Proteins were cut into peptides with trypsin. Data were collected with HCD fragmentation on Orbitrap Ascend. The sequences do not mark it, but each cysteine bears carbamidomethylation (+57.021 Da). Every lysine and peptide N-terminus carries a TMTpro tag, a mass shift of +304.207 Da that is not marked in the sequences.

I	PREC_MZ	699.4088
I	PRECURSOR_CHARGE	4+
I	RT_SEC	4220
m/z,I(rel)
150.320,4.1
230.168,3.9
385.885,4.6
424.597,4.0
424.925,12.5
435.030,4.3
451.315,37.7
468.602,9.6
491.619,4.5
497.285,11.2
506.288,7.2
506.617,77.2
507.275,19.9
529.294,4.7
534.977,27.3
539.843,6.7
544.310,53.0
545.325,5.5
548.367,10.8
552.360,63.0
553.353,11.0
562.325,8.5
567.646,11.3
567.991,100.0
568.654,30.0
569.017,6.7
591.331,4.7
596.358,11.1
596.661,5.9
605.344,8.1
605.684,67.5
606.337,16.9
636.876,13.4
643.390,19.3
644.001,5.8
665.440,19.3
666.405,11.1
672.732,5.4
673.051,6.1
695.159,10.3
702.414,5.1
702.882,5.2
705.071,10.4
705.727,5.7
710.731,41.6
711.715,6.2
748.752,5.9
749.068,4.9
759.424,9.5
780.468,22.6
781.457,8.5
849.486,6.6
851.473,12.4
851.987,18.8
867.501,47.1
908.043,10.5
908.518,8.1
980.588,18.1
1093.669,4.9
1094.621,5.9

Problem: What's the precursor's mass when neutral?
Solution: 2793.606 Da, found by subtracting 1.00728 from the m/z and multiplying the difference by 4.

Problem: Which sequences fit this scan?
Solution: KNGGLGHMNIALLSDLTK
Confidence: 99%

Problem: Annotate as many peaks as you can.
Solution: [(424.925, "b7^3+"), (451.315, "y1"), (468.602, "b8^3+"), (506.617, "b9^3+"), (539.843, "b5^2+"), (544.310, "b10^3+"), (552.360, "y2"), (567.991, "b11^3+"), (605.684, "b12^3+"), (636.876, "b7^2+"), (643.390, "b13^3+"), (665.440, "y3"), (695.159, "precursor-NH3^4+"), (702.414, "b8^2+"), (710.731, "b15^3+"), (759.424, "b9^2+"), (780.468, "y4"), (849.486, "y5-H2O"), (851.473, "b11^2+"), (867.501, "y5"), (980.588, "y6"), (1093.669, "y7")]

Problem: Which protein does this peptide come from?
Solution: Thioredoxin-dependent peroxide reductase, mitochondrial (PRDX3, P30048, Homo sapiens), residues 149 to 166 (not unique: other genes encoding it, 1).

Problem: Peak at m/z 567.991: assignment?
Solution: The m/z 567.991 peak is b11^3+, meaning the first 11 residues (KNGGLGHMNIA), charge 3+.